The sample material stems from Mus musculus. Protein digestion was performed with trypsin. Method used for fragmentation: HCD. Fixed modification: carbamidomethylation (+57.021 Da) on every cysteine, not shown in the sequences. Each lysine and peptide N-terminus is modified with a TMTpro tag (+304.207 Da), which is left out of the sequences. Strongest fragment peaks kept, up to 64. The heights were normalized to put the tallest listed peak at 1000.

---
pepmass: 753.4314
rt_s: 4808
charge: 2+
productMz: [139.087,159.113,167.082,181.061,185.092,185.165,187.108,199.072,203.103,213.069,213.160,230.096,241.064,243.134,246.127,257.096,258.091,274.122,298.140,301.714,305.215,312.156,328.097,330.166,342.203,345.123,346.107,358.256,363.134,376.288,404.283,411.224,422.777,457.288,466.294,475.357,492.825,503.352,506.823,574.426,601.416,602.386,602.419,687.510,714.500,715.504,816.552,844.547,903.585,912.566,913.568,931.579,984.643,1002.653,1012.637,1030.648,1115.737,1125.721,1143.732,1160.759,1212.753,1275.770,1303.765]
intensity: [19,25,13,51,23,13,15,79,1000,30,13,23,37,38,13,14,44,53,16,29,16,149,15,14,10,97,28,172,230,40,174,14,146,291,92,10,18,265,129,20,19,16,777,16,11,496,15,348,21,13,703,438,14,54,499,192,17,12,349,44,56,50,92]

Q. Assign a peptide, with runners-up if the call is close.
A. VVVIESVLCPS (99%)

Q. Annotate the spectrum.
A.
internal SV-CO	159.11
y2-H2O	185.09
internal VI-CO	185.17
internal SV	187.11
y2	203.10
internal VI	213.16
internal CP-CO	230.10
internal IE	243.13
internal LC-CO	246.13
internal CP	258.09
internal LC	274.12
whole tag	305.22
internal IES-H2O	312.16
internal IES	330.17
internal VIE	342.20
y3-H2O	345.12
y3	363.13
a1	376.29
b1	404.28
a2	475.36
b2	503.35
a3	574.43
b3	602.42
a4	687.51
b4	715.50
a5	816.55
b5	844.55
a6	903.59
b6-H2O	913.57
b6	931.58
a7	1002.65
b7-H2O	1012.64
b7	1030.65
a8	1115.74
b8-H2O	1125.72
b8	1143.73
a9	1275.77
b9	1303.77

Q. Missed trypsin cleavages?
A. None.